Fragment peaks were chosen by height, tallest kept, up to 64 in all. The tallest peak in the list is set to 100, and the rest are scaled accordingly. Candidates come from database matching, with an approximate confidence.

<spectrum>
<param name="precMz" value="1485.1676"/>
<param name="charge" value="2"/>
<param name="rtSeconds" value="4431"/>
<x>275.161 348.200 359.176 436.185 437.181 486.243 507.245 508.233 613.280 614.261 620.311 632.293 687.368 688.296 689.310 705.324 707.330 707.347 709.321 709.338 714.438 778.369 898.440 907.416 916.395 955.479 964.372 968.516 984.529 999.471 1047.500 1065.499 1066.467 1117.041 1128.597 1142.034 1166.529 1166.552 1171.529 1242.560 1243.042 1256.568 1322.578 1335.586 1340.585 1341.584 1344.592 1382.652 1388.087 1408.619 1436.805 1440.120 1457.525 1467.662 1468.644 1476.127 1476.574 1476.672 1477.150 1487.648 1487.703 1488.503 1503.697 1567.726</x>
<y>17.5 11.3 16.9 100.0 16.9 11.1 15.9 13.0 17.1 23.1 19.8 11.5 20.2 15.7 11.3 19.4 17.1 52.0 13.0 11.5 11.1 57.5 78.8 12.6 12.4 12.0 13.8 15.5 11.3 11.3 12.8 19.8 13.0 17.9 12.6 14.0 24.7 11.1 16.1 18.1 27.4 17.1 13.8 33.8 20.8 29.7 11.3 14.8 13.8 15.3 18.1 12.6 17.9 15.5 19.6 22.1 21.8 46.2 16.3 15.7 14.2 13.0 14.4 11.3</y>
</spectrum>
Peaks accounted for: y3 +DC[+71.0371]K 436.185 | y5 +LA 620.311 | y6 +S 707.347 | y7 +A 778.369 | y8 +E 907.416 | y10 +GT 1065.499 | y11 +T 1166.529 | y12 +C[+71.0371] 1340.585 | y13 +Q 1468.644 | y14 +V 1567.726 | y12-H2O 1322.578 | b13-NH3 1256.568 | p-NH3^2 1476.672 | y12 13C 1341.584
Sequences that fit:
* AAFGQGS[+27.9949]GPIMLDEVQC[+71.0371]TGTEASLADC[+71.0371]K	unlikely, 15%
* [+27.9949]-AAFGQGSGPIMLDEVQC[+71.0371]TGTEASLADC[+71.0371]K	unlikely, 15%
Positional isomers that this scan does not fully resolve.

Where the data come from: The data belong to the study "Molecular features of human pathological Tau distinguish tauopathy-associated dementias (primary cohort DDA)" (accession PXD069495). The biological material was derived from Homo sapiens. Pathological Tau was isolated from post-mortem brains of people with different tauopathies (Alzheimer disease, familial AD, chronic traumatic encephalopathy, corticobasal degeneration, Pick's disease, progressive supranuclear palsy, dementia with Lewy bodies) and healthy controls to map disease-specific post-translational modifications. This subset holds data-dependent acquisition runs of sarkosyl-insoluble Tau fractions from Alzheimer disease and chronic traumatic encephalopathy cases. Experimental condition: material: cerebral cortex; clinical group: chronic traumatic encephalopathy; extract: sarkosyl-insoluble fraction. Cleavage enzyme: trypsin. The mass spectrometer used for acquisition was timsTOF Pro.